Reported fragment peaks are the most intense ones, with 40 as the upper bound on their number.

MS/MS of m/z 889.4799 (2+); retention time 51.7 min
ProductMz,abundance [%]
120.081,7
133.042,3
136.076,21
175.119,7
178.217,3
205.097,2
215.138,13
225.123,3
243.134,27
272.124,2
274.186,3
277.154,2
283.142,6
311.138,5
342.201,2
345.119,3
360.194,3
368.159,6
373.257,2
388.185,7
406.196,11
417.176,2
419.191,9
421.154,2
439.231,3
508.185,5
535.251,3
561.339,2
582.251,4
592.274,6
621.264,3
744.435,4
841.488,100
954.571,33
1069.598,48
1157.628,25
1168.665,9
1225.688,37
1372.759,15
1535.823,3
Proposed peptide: ELYFGVDLPSGNLVVR
Conf.: 99%
Share of listed intensity explained: 87%
Bonds covered: 11 of 15
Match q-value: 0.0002
Fragment annotation: 120.081 is Imm-F | 136.076 is Imm-Y | 175.119 is y1+ | 205.097 is int. FG | 215.138 is a2+ | 225.123 is b2-H2O+ | 243.134 is b2+ | 272.124 is int. GVD | 274.186 is y2+ | 277.154 is int. LY | 283.142 is int. YF-CO | 311.138 is int. YF | 368.159 is int. YFG | 373.257 is y3+ | 388.185 is b3-H2O+ | 406.196 is b3+ | 419.191 is int. FGVD | 535.251 is b4-H2O+ | 592.274 is b5-H2O+ | 744.435 is y7+ | 841.488 is y8+ | 954.571 is y9+ | 1069.598 is y10+ | 1168.665 is y11+ | 1225.688 is y12+ | 1372.759 is y13+ | 1535.823 is y14+

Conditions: Recorded for this sample: run type: standard; material: synthetic tryptic peptide pool. The instrument was Orbitrap Fusion ETD, and the fragmentation method was HCD. The sample consists of synthetic peptides.